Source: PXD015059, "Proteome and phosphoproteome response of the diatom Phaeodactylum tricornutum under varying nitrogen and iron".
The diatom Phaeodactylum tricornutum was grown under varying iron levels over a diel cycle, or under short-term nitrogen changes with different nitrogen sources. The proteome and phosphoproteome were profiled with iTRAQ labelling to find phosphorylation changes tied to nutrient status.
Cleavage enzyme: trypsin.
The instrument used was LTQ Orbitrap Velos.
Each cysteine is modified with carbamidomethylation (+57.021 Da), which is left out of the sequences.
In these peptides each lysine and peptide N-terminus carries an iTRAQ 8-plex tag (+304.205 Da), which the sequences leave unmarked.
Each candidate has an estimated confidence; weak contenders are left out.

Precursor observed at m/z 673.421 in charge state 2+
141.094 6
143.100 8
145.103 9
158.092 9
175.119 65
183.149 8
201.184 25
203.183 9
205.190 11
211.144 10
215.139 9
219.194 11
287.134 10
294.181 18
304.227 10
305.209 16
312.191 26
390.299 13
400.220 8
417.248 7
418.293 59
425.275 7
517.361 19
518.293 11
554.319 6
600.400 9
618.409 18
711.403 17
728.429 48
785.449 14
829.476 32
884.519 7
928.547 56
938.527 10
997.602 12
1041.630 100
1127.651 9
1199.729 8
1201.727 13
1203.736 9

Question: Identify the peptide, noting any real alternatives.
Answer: LVTPLTLQ(deam)R, probability 99%

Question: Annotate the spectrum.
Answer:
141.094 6 n/a
143.100 8 n/a
145.103 9 n/a
158.092 9 y1-NH3
175.119 65 y1
183.149 8 internal PL-CO
201.184 25 n/a
203.183 9 n/a
205.190 11 n/a
211.144 10 internal PL
215.139 9 internal LT
219.194 11 n/a
287.134 10 y2-NH3
294.181 18 internal TPL-H2O
304.227 10 n/a
305.209 16 n/a
312.191 26 internal TPL
390.299 13 a1
400.220 8 y3-NH3
417.248 7 y3
418.293 59 b1
425.275 7 internal PLTL
517.361 19 b2
518.293 11 y4
554.319 6 internal PLTLQ(deam)
600.400 9 b3-H2O
618.409 18 b3
711.403 17 y6-NH3
728.429 48 y6
785.449 14 n/a
829.476 32 y7
884.519 7 n/a
928.547 56 y8
938.527 10 n/a
997.602 12 n/a
1041.630 100 n/a
1127.651 9 n/a
1199.729 8 n/a
1201.727 13 n/a
1203.736 9 n/a